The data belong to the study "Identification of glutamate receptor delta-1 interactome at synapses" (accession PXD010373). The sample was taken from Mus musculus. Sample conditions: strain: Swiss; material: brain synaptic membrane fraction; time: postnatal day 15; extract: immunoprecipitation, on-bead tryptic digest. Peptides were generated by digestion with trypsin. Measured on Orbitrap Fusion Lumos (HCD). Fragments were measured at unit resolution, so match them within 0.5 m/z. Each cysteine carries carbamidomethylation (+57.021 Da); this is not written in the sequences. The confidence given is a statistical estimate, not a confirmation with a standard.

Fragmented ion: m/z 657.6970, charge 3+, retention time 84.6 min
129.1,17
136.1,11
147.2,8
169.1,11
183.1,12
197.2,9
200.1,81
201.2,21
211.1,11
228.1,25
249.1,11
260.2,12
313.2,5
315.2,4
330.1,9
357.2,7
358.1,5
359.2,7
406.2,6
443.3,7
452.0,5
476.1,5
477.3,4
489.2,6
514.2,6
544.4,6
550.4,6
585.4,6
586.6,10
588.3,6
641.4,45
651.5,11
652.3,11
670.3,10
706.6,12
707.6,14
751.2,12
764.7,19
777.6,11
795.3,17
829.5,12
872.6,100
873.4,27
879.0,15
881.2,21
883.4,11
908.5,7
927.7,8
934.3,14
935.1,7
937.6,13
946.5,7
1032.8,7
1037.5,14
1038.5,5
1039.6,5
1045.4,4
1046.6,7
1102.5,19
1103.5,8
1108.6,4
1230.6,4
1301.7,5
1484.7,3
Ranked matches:
* NISEIIAKGVTQIDNDLK (firm)
Modified residues: none | Theoretical neutral mass: 1970.0684 Da | Error: +0.4 ppm | Share of listed intensity explained: 50% | Bonds covered: 13 of 17 | Protein match: V-type proton ATPase subunit C 1 (Atp6v1c1, Q9Z1G3) | Location: 120-137 | Observed mass: 1970.069 Da | Order not shown by the fragments: N1-I2, T11-Q12, I13-D14, N15-D16
Annotation: 129.1 (y1-H2O), 147.2 (y1), 200.1 (a2), 211.1 (b2-NH3), 228.1 (b2), 260.2 (y2), 315.2 (b3), 357.2 (y3-H2O), 359.2 (y6 2+), 489.2 (y4), 514.2 (y9-H2O 2+), 651.5 (y12 2+), 670.3 (b6), 707.6 (y13 2+), 764.7 (y14 2+), 829.5 (y15 2+), 872.6 (y16 2+), 908.5 (b9-H2O), 946.5 (y8), 1045.4 (y9), 1102.5 (y10), 1103.5 (y10 iso1), 1108.6 (b11-H2O), 1230.6 (y11), 1301.7 (y12)